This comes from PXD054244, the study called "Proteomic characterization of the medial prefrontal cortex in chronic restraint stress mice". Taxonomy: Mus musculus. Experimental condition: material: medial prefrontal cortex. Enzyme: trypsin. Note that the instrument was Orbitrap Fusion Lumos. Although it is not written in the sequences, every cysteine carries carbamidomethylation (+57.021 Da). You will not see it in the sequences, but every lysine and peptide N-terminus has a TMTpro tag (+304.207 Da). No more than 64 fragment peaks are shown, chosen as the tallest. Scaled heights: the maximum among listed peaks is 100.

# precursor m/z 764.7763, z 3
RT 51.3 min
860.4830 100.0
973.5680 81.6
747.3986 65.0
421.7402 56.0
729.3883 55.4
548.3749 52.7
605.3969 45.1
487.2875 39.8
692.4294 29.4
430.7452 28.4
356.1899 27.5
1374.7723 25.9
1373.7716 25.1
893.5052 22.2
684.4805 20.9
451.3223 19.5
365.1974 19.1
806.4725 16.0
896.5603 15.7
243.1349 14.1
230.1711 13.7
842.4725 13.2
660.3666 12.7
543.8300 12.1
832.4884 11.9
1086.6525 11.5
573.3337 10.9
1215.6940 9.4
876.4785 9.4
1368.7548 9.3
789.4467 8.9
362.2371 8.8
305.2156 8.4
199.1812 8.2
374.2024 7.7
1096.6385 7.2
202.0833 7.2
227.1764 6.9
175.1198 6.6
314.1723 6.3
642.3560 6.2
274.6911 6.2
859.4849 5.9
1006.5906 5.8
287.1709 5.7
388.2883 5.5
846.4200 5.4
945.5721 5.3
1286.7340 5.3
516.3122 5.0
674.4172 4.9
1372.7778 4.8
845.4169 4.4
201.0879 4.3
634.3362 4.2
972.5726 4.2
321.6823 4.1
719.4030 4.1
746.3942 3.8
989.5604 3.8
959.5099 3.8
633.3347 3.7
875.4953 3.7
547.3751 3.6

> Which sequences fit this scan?
GPGGSSLLIEALSNSGPK [confident]

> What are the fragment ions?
{"y1": 451.32, "y2": 548.37, "y2++": 274.69, "y3": 605.40, "y4": 692.43, "y5": 806.47, "y6": 893.51, "y7": 1006.59, "b1": 362.24, "b3": 516.31, "b4": 573.33, "b5": 660.37, "b6": 747.40, "b7": 860.48, "b8": 973.57, "b9": 1086.65, "b10": 1215.69, "b11": 1286.73, "y4-H2O": 674.42, "y5-NH3": 789.45, "y6-H2O": 875.50, "y6-NH3": 876.48, "y7-NH3": 989.56, "b5-H2O": 642.36, "b6-H2O": 729.39, "b7-H2O": 842.47, "a6": 719.40, "a7": 832.49, "a8": 945.57, "int LL-CO": 199.18, "int EA": 201.09, "int SN": 202.08, "int LL": 227.18, "int IE": 243.13, "int IEA": 314.17, "cleaved tag": 305.22}

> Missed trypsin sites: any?
Zero.

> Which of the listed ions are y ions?
y1, y2, y3, y4, y5, y6 and y7.

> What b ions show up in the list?
b1, b3, b4, b5, b6, b7, b8, b9, b10 and b11.